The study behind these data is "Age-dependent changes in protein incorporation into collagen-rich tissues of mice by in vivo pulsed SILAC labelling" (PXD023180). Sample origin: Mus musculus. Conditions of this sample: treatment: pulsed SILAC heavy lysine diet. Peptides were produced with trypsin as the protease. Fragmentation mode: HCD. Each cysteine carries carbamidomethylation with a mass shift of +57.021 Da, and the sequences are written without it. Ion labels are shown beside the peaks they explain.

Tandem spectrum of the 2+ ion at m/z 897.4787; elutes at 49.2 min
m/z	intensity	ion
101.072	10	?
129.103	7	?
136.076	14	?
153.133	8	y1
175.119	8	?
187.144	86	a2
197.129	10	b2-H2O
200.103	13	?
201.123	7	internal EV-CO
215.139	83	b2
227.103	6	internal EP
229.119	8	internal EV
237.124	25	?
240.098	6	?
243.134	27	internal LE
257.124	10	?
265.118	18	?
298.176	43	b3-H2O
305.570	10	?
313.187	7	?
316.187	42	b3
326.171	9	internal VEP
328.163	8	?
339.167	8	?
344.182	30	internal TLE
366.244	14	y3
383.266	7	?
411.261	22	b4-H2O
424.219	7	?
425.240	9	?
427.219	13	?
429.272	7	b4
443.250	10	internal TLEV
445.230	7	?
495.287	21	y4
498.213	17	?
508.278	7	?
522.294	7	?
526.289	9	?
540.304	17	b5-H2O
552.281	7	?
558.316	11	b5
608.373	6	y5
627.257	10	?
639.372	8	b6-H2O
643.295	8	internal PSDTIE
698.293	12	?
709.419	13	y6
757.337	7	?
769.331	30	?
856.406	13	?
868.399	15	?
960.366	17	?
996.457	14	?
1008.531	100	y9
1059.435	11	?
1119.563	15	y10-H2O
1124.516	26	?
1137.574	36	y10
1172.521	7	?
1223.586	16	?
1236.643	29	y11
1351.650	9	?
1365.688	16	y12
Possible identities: {"TITLEVEPSDTIENVK[+6.0201]": "very strong, 99%"}
Molecular formula: C71[13C]6H130N18O30 | Monoisotopic mass: 1792.9402 Da | Precursor error: +1.5 ppm | Matched intensity: 62% | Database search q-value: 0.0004 | Measured neutral mass: 1792.943 Da | Order not fixed by the main ion series: T1-I2, P8-D10, N14-V15